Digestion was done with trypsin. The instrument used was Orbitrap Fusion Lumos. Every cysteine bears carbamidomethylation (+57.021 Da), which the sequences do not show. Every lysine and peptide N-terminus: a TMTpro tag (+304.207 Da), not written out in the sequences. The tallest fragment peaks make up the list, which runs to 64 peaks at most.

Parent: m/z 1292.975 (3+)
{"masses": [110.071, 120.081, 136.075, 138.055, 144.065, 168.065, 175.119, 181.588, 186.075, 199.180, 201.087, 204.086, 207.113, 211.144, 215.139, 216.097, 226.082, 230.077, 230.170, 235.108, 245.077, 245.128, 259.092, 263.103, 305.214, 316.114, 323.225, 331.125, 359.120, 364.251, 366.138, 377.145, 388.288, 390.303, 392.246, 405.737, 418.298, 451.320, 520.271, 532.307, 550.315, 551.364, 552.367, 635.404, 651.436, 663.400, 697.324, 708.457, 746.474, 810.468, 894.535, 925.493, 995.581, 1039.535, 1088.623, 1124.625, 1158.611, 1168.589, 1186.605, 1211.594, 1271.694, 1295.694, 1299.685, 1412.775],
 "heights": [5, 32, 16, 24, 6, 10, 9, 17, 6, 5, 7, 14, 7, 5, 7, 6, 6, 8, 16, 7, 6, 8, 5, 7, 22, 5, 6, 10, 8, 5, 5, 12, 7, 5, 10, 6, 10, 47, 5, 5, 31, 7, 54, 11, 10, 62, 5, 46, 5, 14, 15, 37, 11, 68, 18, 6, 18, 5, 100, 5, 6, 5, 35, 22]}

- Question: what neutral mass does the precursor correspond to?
  3875.903 Da, calculated as (m/z − 1.00728) × 3.

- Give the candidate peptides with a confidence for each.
  * SGTIFDNFLITNDEAYAEEFGNETWGVTK 99%

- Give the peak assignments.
  120.08 immonium F, 136.08 immonium Y, 201.09 int. EA, 207.11 int. AY-CO, 215.14 int. TI, 216.10 int. TN, 230.08 int. DN, 235.11 int. AY, 245.08 int. DE, 259.09 int. EE, 263.10 int. FD, 305.21 tag ion, 316.11 int. DEA, 331.13 int. TND, 359.12 int. NDE, 364.25 a1, 377.15 int. FDN, 392.25 b1, 451.32 y1, 532.31 b3-H2O, 550.32 b3, 552.37 y2, 635.40 a4, 651.44 y3, 663.40 b4, 708.46 y4, 810.47 b5, 894.54 y5, 925.49 b6, 995.58 y6, 1039.54 b7, 1124.63 y7, 1158.61 a8, 1168.59 b8-H2O, 1186.61 b8, 1271.69 a9, 1295.69 y9, 1299.69 b9, 1412.78 b10

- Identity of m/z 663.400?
  You are looking at b4 at m/z 663.400, which corresponds to the first 4 residues (SGTI), charge 1+.